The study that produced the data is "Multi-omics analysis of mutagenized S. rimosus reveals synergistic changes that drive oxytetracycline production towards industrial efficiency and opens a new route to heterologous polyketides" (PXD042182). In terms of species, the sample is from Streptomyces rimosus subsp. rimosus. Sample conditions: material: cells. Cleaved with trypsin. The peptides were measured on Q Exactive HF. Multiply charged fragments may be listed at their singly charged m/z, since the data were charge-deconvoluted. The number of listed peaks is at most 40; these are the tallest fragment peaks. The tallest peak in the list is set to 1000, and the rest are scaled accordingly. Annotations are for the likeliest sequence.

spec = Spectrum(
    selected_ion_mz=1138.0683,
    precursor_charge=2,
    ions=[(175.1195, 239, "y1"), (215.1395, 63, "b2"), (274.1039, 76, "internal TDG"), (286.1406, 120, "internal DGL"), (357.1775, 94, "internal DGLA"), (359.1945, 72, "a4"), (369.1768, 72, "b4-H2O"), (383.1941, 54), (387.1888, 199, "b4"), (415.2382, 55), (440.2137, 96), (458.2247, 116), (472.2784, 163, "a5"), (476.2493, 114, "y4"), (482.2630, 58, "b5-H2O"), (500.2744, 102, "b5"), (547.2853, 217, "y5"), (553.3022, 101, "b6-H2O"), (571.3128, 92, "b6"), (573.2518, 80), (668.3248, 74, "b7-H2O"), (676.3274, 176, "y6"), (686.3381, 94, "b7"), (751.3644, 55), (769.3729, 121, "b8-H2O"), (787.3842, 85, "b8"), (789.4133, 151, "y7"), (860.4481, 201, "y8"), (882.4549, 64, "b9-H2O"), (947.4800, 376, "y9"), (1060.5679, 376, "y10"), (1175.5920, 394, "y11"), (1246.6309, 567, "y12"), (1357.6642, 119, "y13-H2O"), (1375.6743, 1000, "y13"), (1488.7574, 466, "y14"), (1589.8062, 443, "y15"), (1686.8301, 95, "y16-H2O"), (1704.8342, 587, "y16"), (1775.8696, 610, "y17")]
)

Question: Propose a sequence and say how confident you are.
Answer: LTDGLADTIEADLSALEASVDR
ID confidence: 99%

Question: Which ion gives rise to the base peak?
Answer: m/z 1375.6743 is labelled y13, which refers to the last 13 residues (EADLSALEASVDR), charge 1+.

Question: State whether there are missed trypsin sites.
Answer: No.